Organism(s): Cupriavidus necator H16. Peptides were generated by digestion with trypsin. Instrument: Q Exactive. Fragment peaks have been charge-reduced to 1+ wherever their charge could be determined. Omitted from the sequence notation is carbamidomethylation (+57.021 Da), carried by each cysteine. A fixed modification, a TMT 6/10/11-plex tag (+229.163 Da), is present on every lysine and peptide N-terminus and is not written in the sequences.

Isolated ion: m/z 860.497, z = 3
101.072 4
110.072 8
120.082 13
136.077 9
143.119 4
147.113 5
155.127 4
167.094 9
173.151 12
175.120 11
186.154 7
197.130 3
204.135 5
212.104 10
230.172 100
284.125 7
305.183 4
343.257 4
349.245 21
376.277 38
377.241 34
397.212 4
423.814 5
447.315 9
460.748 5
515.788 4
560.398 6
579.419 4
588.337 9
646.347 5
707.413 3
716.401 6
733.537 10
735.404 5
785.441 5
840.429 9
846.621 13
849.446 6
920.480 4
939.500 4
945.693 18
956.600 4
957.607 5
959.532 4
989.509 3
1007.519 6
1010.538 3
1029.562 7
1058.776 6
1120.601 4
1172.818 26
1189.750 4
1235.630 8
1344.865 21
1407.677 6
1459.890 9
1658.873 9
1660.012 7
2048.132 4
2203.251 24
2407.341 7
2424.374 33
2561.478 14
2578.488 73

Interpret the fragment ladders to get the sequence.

The precursor is at m/z 860.497, its charge is 3+, and its neutral mass is 2578.469 Da.

We read the y series from the C-terminus, starting from water plus a proton (19.018):
y1 376.277: +357.259 = K(+229.16)
y2 733.537: +357.260 = K(+229.16)
y3 846.621: +113.084 = L/I
y4 945.693: +99.072 = V
y5 1058.776: +113.083 = L/I
y6 1172.818: +114.042 = N
y8 1344.865: +172.047 = a mass that would fit D + G
y9 1459.890: +115.025 = D
y11 1660.012: +200.122 = a mass that would fit L/I + S, or T + V
y ion 2203.251: +543.239 = unidentified residues
MH+ - last y ion: 376.23 = F with the terminal +229.16

b ions, from the N-terminus, starting at a proton (1.007):
b1 377.241: +376.234 = F with the terminal +229.16
b3 588.337: +211.096 = a mass that would fit N + P
b4 735.404: +147.067 = F
b5 849.446: +114.042 = N
b6 920.480: +71.034 = A
b7 1007.519: +87.039 = S
b8 1120.601: +113.082 = L/I
b9 1235.630: +115.029 = D
b11 1407.677: +172.047 = a mass that would fit D + G

Combined: F{211.096}FNASLD{172.047}NLVLKK. These steps give only the mass of each gap. Each L may be isoleucine.

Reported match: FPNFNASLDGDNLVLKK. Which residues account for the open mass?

211.096: PN, 211.096 by calculation
172.047: GD, 172.048 by calculation
The whole peptide comes to 2578.473 Da, against 2578.469 measured.

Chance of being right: 99%
Annotation:
230.17 intact tag
376.28 y1
377.24 b1
1172.82 y6
2203.25 y16
1344.87 y8
349.25 a1
945.69 y4
120.08 imm F
846.62 y3
733.54 y2
212.10 int. PN
588.34 b3
1459.89 y9
1235.63 b9
1660.01 y11
1058.78 y5
1007.52 b7
849.45 b5
1407.68 b11
423.81 y3^2
735.40 b4
920.48 b6
1120.60 b8
989.51 b7-H2O
707.41 a4